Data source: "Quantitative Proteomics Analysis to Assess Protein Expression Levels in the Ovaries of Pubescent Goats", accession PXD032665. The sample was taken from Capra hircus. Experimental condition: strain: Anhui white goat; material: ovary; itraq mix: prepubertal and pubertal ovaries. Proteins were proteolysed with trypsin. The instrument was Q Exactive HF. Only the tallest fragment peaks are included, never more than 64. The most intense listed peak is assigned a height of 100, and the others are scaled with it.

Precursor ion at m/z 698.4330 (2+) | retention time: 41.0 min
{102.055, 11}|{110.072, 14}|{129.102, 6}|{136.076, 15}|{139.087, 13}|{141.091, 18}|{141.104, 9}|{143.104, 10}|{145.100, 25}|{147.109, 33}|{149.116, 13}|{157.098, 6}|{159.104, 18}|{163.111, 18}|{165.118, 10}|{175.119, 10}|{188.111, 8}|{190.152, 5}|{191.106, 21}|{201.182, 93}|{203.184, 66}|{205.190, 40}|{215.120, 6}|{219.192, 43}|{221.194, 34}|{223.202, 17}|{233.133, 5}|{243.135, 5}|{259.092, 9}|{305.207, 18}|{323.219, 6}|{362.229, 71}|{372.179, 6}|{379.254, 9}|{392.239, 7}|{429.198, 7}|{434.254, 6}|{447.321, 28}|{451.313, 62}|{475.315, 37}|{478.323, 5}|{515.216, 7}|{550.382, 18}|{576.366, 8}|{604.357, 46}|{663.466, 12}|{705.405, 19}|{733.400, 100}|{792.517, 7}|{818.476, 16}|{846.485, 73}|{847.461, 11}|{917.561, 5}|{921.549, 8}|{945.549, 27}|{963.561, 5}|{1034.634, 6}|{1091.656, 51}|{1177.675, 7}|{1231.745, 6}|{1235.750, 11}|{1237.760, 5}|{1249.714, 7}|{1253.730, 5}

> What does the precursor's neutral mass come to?
Computed: 1394.851 Da. Method: (m/z − 1.00728) × 2.

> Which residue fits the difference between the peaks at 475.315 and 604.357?
The gap equals 129.042 and corresponds to glutamate (E), which has a residue mass of 129.043.

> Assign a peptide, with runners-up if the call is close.
#1 [iTRAQ8plex]-GLEELVK[iTRAQ8plex] (98%)

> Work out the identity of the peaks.
immonium E: 102.055
b1: 362.229
a2: 447.321
y1: 451.313
b2: 475.315
y2: 550.382
a3: 576.366
b3: 604.357
y3: 663.466
a4: 705.405
b4: 733.400
b5: 846.485
a6: 917.561
y5: 921.549
b6: 945.549
y6: 1034.634

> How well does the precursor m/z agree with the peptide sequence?
The m/z should be 698.4370 in theory, so the error is -5.7 ppm.

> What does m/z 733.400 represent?
Identity of m/z 733.400: b4 - the first 4 residues (GLEE), charge 1+.

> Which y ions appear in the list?
y1, y2, y3, y5 and y6.

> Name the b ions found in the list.
b1, b2, b3, b4, b5 and b6.